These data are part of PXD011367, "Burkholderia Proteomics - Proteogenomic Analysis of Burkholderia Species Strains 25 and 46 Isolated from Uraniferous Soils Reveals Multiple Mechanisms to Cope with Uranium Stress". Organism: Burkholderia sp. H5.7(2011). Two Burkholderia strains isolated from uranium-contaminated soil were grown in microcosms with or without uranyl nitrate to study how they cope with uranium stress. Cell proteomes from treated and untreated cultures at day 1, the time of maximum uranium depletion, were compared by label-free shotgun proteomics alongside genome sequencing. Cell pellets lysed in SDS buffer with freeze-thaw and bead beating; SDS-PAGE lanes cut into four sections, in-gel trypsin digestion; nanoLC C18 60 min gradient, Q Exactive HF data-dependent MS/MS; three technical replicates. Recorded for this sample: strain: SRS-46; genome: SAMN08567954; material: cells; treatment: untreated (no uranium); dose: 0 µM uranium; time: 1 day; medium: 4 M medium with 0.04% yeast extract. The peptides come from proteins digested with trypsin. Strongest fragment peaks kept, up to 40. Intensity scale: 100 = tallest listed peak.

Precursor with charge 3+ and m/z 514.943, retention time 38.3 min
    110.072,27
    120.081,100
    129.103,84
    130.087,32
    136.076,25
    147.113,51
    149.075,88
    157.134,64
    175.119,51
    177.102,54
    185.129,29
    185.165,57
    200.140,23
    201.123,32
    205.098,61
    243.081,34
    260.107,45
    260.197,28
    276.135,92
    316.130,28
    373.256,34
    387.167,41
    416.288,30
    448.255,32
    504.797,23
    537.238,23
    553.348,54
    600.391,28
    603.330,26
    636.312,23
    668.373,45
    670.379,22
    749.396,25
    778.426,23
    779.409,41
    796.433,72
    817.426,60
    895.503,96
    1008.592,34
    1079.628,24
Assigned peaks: 147.113 [y1 +K] | 260.197 [y2 +L] | 416.288 [y4 +GV] | 553.348 [y5 +H] | 668.373 [y6 +D] | 796.433 [y7 +Q] | 895.503 [y8 +V] | 448.255 [y8++] | 1008.592 [y9 +L] | 504.797 [y9++] | 1079.628 [y10 +A] | 260.107 [b2 +MQ] | 129.103 [y1-H2O] | 130.087 [y1-NH3] | 778.426 [y7-H2O] | 779.409 [y7-NH3] | 243.081 [b2-NH3] | 157.134 [internal AL-CO] | 177.102 [internal GF-CO] | 185.129 [internal AL] | 205.098 [internal GF] | 276.135 [internal GFA] | 110.072 [immonium H] | 120.081 [immonium F]
Call: MQGFALVQDHGVLK
Confidence in the match: confident, 99%
Matched intensity: 67%
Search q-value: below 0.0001
Neutral mass: 1541.807 Da
Order not shown by the fragments: M1-Q2, G3-F4, G11-V12